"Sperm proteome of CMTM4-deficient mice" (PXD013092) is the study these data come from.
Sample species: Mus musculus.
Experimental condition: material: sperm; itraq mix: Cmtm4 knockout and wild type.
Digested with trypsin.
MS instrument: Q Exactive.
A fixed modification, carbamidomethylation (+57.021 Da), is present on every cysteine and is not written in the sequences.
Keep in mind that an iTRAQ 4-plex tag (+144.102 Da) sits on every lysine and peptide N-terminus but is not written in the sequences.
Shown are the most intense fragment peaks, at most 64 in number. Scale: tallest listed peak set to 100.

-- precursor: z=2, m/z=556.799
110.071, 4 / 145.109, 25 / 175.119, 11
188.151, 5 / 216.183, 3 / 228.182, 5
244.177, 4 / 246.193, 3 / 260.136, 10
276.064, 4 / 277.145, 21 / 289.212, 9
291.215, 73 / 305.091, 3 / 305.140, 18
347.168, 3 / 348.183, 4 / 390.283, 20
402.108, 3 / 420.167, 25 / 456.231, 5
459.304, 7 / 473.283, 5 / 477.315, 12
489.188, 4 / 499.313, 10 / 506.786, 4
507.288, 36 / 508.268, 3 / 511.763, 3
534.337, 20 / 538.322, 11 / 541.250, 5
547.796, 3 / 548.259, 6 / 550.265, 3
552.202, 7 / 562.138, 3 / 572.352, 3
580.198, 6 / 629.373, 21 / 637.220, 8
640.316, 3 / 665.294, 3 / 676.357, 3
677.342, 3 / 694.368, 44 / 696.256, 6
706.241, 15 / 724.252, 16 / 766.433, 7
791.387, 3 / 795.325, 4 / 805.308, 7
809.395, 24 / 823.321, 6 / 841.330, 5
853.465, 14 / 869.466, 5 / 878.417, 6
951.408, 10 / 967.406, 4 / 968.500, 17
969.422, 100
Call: DSHGVAQVR
How sure: 90%
PTMs: only the fixed ones
Calculated mass: 1111.5856 Da
Matched intensity: 16%
Cleavages seen: 6 of 8
From protein: Small ribosomal subunit protein uS15 (Rps13, P62301)
Location: 56-64
Matched peaks:
whole tag: 145.11
y6: 629.37
y8: 853.47
y1: 175.12
b1: 260.14
y7: 766.43
a3: 456.23
y4: 473.28
b4: 541.25
H immonium: 110.07
b5: 640.32
b2: 347.17
y5: 572.35
precursor-H2O++: 547.80